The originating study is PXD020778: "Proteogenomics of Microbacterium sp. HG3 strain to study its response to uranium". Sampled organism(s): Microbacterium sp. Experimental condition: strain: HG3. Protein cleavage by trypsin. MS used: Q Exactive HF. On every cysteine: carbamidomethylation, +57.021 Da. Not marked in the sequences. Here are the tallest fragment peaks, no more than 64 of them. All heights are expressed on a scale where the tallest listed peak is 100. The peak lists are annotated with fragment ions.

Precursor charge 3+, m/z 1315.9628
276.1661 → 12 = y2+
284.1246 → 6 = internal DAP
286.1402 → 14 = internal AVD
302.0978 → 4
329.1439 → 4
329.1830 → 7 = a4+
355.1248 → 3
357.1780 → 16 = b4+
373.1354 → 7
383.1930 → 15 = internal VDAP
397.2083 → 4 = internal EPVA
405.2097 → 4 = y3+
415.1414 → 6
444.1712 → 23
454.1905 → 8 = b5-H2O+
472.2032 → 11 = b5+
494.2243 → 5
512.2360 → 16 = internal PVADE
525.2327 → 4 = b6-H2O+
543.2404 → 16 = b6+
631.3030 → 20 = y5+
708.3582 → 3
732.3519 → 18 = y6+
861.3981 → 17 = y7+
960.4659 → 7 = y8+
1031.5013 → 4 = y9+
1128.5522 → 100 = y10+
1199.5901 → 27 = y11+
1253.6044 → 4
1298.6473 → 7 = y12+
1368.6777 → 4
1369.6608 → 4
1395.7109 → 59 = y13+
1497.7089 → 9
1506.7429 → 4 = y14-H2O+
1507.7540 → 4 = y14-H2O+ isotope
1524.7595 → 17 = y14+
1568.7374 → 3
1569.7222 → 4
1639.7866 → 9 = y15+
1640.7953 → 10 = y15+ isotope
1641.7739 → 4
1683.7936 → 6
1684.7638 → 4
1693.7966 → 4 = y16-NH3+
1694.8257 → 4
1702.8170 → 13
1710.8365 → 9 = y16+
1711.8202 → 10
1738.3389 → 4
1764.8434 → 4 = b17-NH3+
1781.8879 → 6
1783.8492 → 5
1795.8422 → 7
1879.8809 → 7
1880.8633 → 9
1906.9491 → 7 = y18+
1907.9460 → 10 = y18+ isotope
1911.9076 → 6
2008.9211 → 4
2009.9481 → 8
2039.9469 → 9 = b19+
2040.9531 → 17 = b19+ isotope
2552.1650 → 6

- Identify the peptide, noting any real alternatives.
  DAAVDAPSDDIVEERVVEEPVADEPVAPAVETPEETR (firm, 98%)

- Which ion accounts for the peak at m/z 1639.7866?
  m/z 1639.7866 is labelled y15+, which refers to the last 15 residues (DEPVAPAVETPEETR), charge 1+.

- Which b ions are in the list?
  b4, b5, b6 and b19.

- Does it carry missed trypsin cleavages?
  1, located after R15.

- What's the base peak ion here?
  At m/z 1128.5522 the ion is y10+, which denotes the last 10 residues (PAVETPEETR), charge 1+.